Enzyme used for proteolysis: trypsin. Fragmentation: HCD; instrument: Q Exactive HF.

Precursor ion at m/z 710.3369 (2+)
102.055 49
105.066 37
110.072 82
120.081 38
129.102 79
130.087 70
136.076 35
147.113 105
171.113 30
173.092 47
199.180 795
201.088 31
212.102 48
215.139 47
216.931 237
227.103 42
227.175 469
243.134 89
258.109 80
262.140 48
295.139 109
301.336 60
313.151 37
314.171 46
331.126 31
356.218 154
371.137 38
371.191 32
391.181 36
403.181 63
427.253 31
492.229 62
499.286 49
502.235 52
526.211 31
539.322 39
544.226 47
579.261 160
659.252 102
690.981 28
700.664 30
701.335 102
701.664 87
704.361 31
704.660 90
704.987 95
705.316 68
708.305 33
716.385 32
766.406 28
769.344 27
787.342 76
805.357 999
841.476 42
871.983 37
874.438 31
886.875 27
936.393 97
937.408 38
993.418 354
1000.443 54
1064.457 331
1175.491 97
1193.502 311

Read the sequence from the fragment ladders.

The precursor ion at m/z 710.3369 carries charge 2+, so its neutral mass is 1418.659 Da.

y ladder from the C-terminus, baseline water + proton = 19.018:
y1 147.113: +128.095 = K
y2 262.140: +115.027 = D
y3 391.181: +129.041 = E
y4 492.229: +101.048 = T
y5 579.261: +87.032 = S
y6 708.305: +129.044 = E
y7 805.357: +97.052 = P
y8 936.393: +131.036 = M
y9 993.418: +57.025 = G
y10 1064.457: +71.039 = A
y11 1193.502: +129.045 = E
MH+ - last y ion: 226.16 = possibly L/I + L/I

b ions, from the N-terminus, starting at a proton (1.007):
b2 227.175: +226.168 = possibly L/I + L/I
b3 356.218: +129.043 = E
b4 427.253: +71.035 = A

Partial sequence: [226.168]EAGMPESTEDK.

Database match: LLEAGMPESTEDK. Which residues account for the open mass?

226.168 Da is LL, whose residues add up to 226.168.
Peptide mass: 1418.660 Da (calculated).

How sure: 0.99
Fragment annotation: 102.055 immonium E, 129.102 y1-H2O+, 130.087 y1-NH3+, 147.113 y1+, 173.092 int(EA-CO), 199.180 a2+, 201.088 int(EA), 215.139 int(LE-CO), 227.103 int(PE), 227.175 b2+, 243.134 int(LE), 258.109 int(EAG), 262.140 y2+, 314.171 int(LEA), 356.218 b3+, 371.191 int(LEAG), 391.181 y3+, 403.181 y7++, 427.253 b4+, 492.229 y4+, 544.226 int(PESTE), 579.261 y5+, 659.252 int(PESTED), 701.335 prec-H2O++, 708.305 y6+, 787.342 y7-H2O+, 805.357 y7+, 936.393 y8+, 993.418 y9+, 1064.457 y10+, 1175.491 y11-H2O+, 1193.502 y11+